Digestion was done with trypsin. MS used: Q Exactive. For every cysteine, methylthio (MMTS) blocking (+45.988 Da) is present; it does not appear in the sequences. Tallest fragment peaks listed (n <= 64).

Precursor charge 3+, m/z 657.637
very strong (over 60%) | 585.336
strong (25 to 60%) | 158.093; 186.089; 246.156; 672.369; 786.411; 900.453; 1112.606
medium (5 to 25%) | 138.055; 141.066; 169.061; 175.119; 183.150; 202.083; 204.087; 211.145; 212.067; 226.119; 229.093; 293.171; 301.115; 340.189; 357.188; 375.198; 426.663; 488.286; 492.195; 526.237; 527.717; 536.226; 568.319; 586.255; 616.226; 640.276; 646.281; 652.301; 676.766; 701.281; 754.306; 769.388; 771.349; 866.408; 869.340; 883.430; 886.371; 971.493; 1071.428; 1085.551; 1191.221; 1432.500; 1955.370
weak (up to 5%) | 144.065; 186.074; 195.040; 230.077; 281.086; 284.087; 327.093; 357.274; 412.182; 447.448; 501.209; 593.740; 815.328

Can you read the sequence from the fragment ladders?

The neutral mass calculated from the precursor m/z 657.637 and charge 3+ is 1969.889 Da.

y ions: C-terminus first, starting mass water plus a proton (19.018):
y1 175.119: +156.101 = R
y2 246.156: +71.037 = A
y3 375.198: +129.042 = E
y4 488.286: +113.088 = L/I
y5 585.336: +97.050 = P
y6 672.369: +87.033 = S
y7 786.411: +114.042 = N
y8 900.453: +114.042 = N
y9 971.493: +71.040 = A
What remains between the final y ion and the whole peptide (MH+)? 999.40 = a gap of unknown composition

b ions, from the N-terminus, starting at a proton (1.007):
b2 186.089: +185.082 = a gap consistent with A + N, or G + Q
b3 301.115: +115.026 = D
b ion 771.349: +470.234 = a gap of unknown composition
b ion 886.371: +115.022 = D

From b 886.371, y 971.493 and the neutral mass: 114.04 = N

These singly charged ions give only part of the sequence: [185.082 Da]D[470.234 Da]DNANNSPLEAR. L is written for L/I.

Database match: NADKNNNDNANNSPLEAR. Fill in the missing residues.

Gap 185.082 -> NA (185.080)
Gap 470.234 -> KNNN (470.224)
The peptide's calculated mass is 1969.884 Da.

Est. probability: 99%
Assigned peaks: 158.093 is a2 | 169.061 is b2-NH3 | 175.119 is y1 | 183.150 is int. PL-CO | 186.089 is b2 | 202.083 is int. NS | 211.145 is int. PL | 229.093 is int. NN | 230.077 is int. ND | 246.156 is y2 | 284.087 is b3-NH3 | 293.171 is y5^2 | 301.115 is b3 | 340.189 is int. PLE | 357.188 is y3-H2O | 375.198 is y3 | 412.182 is b4-NH3 | 488.286 is y4 | 492.195 is b9-NH3^2 | 527.717 is b10-NH3^2 | 536.226 is b10^2 | 585.336 is y5 | 640.276 is b6-NH3 | 672.369 is y6 | 754.306 is b7-NH3 | 769.388 is y7-NH3 | 771.349 is b7 | 786.411 is y7 | 869.340 is b8-NH3 | 883.430 is y8-NH3 | 886.371 is b8 | 900.453 is y8 | 971.493 is y9